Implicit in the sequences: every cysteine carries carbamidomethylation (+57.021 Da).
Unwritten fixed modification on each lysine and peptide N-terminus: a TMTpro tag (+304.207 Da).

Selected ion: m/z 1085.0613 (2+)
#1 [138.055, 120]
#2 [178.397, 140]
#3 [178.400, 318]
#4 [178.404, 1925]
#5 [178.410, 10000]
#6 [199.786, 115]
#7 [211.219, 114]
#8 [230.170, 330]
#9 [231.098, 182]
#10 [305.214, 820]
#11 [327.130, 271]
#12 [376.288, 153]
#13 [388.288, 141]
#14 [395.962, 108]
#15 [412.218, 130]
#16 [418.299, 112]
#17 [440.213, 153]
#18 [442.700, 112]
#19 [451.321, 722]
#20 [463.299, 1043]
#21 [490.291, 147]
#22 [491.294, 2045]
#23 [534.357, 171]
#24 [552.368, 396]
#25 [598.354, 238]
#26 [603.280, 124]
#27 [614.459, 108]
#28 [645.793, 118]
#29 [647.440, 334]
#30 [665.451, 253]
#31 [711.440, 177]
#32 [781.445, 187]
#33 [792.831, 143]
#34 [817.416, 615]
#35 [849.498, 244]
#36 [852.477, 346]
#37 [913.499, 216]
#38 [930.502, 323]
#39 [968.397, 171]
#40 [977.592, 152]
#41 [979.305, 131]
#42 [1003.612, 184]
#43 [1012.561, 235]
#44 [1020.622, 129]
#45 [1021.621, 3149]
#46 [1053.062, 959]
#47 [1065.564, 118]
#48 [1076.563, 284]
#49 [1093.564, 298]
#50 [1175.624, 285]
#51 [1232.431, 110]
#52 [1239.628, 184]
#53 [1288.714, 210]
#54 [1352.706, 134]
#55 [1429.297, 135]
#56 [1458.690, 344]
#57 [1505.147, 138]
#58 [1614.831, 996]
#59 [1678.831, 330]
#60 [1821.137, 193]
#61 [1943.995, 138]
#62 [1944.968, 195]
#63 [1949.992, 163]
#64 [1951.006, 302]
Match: WPNDIYYSDLM[Oxidation]K (0.99)
PTMs: oxidation on M11
Chemical formula: C88[13C]14H151N17[15N]4O28S
Calculated monoisotopic mass: 2168.1109 Da
Precursor error: -1.3 ppm
Matched intensity: 36%
Bond coverage: 8 of 11
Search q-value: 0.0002
From protein: Biotin--protein ligase (HLCS, P50747)
Taxon: Homo sapiens
Observed mass: 2168.108 Da
Labelled peaks:
* 491.294 = b1
* 463.299 = a1
* 1614.831 = y11-CH4SO
* 1053.062 = precursor-CH4SO++
* 305.214 = whole tag
* 451.321 = y1
* 817.416 = b4
* 1458.690 = b9
* 647.440 = y3-CH4SO
* 1678.831 = y11
* 930.502 = b5
* 1093.564 = b6
* 1175.624 = y7-CH4SO
* 1076.563 = y6
* 327.130 = PND internal
* 849.498 = y5-CH4SO
* 598.354 = y2
* 1012.561 = y6-CH4SO
* 913.499 = y5
* 1288.714 = y8-CH4SO
* 1239.628 = y7
* 711.440 = y3
* 534.357 = y2-CH4SO
* 440.213 = PNDI internal
* 1352.706 = y8
* 603.280 = PNDIY internal
* 1065.564 = a6

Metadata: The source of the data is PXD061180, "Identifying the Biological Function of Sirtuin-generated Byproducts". The sample was taken from Homo sapiens. Recorded for this sample: strain: HCT116; material: cell lysate; extract: soluble fraction after 48-58 °C heat gradient; multiplexed treatments: water control, O-acetyl-ADP-ribose, ADP-ribose, nicotinamide, NAD, AMP (1 mM each). Digestion: trypsin. Acquisition: HCD on Orbitrap Fusion Lumos.